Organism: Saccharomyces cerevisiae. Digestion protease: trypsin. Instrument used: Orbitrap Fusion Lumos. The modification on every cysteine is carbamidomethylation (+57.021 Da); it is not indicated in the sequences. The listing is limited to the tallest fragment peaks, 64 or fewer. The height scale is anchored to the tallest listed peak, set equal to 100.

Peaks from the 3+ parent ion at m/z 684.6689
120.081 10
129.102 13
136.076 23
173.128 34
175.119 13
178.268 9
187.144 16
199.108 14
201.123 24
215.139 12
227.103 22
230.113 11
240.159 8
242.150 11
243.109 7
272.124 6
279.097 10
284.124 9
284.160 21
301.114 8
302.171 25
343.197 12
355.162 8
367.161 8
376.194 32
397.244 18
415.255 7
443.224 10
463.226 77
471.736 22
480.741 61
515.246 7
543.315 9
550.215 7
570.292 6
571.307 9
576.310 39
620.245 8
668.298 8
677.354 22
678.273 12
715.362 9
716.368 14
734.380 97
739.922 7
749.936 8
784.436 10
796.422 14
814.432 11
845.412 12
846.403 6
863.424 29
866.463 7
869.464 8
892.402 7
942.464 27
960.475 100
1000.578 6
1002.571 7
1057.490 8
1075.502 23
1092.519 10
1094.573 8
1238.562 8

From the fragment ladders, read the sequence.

From precursor m/z 684.6689 and charge 3+, the neutral mass comes to 2050.985 Da.

y series, read from the C-terminus, beginning at water plus a proton (19.018):
y1 175.119: +156.101 = R
y 376.194: +201.075 = possibly N + S
y 463.226: +87.032 = S
y 576.310: +113.084 = L/I
y 677.354: +101.044 = T
y 734.380: +57.026 = G
y 863.424: +129.044 = E
y 960.475: +97.051 = P
y 1075.502: +115.027 = D
y 1238.562: +163.060 = Y
Last y -> MH+ (whole peptide): 813.43 = a gap, not read here

b ladder (N-terminus first), start = proton (1.007):
b2 201.123: +200.116 = possibly L/I + S, or T + V
b3 302.171: +101.048 = T
b4 415.255: +113.084 = L/I
b5 543.315: +128.060 = Q
b7 715.362: +172.047 = possibly D + G
b8 814.432: +99.070 = V
b10 1092.519: +278.087 = possibly D + Y, or M + M(+15.99)

Partial sequence: (200.116 Da)TLQ(172.047 Da)VYDPEGTLS(201.075 Da)R. L = Leu or Ile.

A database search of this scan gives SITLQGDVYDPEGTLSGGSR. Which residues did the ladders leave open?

200.116: SI, 200.116 by calculation
172.047: GD, 172.048 by calculation
201.075: GGS, 201.075 by calculation
Total: 2050.981 Da calculated, 2050.985 Da from the precursor.

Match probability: 0.99
Assigned peaks: Imm-Y = 136.076; a2+ = 173.128; y1+ = 175.119; IT-CO internal = 187.144; PE-CO internal = 199.108; b2+ = 201.123; IT internal = 215.139; PE internal = 227.103; LQ internal = 242.150; GDV internal = 272.124; YD internal = 279.097; PEG internal = 284.124; b3-H2O+ = 284.160; QGD internal = 301.114; b3+ = 302.171; TLQ internal = 343.197; y4+ = 376.194; b4-H2O+ = 397.244; b4+ = 415.255; y5+ = 463.226; y10-H2O++ = 471.736; y10++ = 480.741; b5+ = 543.315; y6+ = 576.310; y7+ = 677.354; b7+ = 715.362; y8-H2O+ = 716.368; y8+ = 734.380; b8-H2O+ = 796.422; b8+ = 814.432; y9-H2O+ = 845.412; y9-NH3+ = 846.403; y9+ = 863.424; y10-H2O+ = 942.464; y10+ = 960.475; y11-H2O+ = 1057.490; y11+ = 1075.502; b10+ = 1092.519; y12+ = 1238.562